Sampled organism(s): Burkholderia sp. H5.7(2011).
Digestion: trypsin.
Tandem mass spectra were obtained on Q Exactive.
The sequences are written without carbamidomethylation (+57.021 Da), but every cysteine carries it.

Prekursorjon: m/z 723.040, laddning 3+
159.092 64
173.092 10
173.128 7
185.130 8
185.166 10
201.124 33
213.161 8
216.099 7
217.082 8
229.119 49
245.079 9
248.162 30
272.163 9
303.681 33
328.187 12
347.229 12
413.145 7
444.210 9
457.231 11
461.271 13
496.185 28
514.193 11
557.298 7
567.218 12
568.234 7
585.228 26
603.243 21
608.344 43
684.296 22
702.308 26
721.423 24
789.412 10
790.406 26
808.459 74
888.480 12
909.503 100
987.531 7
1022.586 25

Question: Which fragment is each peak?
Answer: y2+ 248.162; y3+ 347.229; y4+ 461.271; y5+ 608.344; y6+ 721.423; y7+ 808.459; y8+ 909.503; y9+ 1022.586; b2+ 245.079; b5+ 603.243; b6+ 702.308; b3-H2O+ 413.145; b4-H2O+ 514.193; b5-H2O+ 585.228; b6-H2O+ 684.296; a2+ 217.082; TA internal 173.092; SL-CO internal 173.128; VI-CO internal 185.166; SL internal 201.124; VI internal 213.161; TN internal 216.099; ID internal 229.119; TAV internal 272.163; VID internal 328.187; IDTN internal 444.210; W immonium 159.092

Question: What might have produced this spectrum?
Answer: EDWTAVIDTNLTSLFNVTK (0.99)

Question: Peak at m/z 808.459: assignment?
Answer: The signal at m/z 808.459 corresponds to y7+, namely the last 7 residues (SLFNVTK), charge 1+.